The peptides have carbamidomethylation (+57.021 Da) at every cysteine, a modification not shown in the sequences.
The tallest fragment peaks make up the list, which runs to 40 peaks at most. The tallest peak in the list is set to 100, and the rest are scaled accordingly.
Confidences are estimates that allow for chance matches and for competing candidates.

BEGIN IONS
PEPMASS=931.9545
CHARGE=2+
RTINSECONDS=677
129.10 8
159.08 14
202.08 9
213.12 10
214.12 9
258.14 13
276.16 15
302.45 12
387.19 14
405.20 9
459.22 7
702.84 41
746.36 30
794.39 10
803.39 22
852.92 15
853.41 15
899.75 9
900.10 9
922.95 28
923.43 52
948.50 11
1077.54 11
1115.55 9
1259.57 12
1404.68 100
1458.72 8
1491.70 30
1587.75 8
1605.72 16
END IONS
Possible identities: {"SAVNSPTEESKEAKEEK": "99%"}
Elemental formula: C76H127N21O33
Matched intensity: 84%
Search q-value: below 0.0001
From protein: Uncharacterized protein (100119412, A0A7M7G403)
Position in protein: 207-223
Measured neutral mass: 1861.894 Da
Peak identities: 276.16 is y2, 405.20 is y3, 948.50 is y8, 1077.54 is y9, 1404.68 is y12, 702.84 is y12 2+, 1491.70 is y13, 746.36 is y13 2+, 803.39 is y14 2+, 852.92 is y15 2+, 159.08 is b2, 258.14 is b3, 459.22 is b5, 1259.57 is b12, 1458.72 is b14, 1587.75 is b15, 129.10 is y1-H2O, 387.19 is y3-H2O, 922.95 is prec-H2O 2+, 923.43 is prec-NH3 2+, 202.08 is internal-NS, 214.12 is internal-VN

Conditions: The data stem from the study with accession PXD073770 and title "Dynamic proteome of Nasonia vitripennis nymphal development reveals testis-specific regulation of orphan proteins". The sample was taken from Nasonia vitripennis. Proteolysis was carried out with trypsin. Spectra were acquired on Q Exactive HF.